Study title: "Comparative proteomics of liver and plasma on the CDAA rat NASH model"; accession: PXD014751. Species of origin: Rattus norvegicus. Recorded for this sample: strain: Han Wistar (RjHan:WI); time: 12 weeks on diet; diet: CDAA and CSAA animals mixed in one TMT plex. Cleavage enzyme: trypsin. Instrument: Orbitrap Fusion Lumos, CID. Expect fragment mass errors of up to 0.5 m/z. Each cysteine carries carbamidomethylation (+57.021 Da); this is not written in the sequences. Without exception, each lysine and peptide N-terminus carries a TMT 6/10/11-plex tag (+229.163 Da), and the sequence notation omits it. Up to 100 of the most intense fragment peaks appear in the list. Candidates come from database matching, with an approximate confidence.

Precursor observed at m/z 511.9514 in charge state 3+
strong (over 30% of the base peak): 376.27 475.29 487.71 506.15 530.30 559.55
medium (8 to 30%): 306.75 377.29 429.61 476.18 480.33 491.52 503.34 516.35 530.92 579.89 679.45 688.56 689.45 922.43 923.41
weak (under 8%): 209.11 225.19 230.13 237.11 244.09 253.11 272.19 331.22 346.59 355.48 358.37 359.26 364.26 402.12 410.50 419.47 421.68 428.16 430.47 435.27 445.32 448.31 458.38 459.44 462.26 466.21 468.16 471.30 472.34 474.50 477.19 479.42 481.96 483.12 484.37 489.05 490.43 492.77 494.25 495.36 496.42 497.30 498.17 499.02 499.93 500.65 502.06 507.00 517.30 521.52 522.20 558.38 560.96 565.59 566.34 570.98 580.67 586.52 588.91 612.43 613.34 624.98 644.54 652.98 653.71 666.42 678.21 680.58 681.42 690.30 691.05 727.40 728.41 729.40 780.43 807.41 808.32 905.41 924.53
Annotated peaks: 306.75 -> y3^2; 364.26 -> y4^2; 376.27 -> y1; 377.29 -> y1+i; 475.29 -> y2; 476.18 -> y2+i; 506.15 -> precursor-H2O^3; 516.35 -> b3; 517.30 -> b3+i; 530.30 -> b7^2; 579.89 -> b8^2 or y8-H2O^2; 612.43 -> y3; 613.34 -> y3+i; 679.45 -> b4; 727.40 -> y4; 728.41 -> y4+i; 807.41 -> b5; 808.32 -> b5+i; 922.43 -> b6; 923.41 -> b6+i
Likeliest peptide: QASYQDHVK (0.99)
Molecular formula: C62[13C]8H110N16[15N]2O20
Error: -1.9 ppm
Matched intensity: 49%
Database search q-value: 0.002
Protein: Ribosome-binding protein 1 (Rrbp1, F1M853)
Residues: 813-821
Neutral mass: 1532.832 Da
Specificity: one end was not made by the enzyme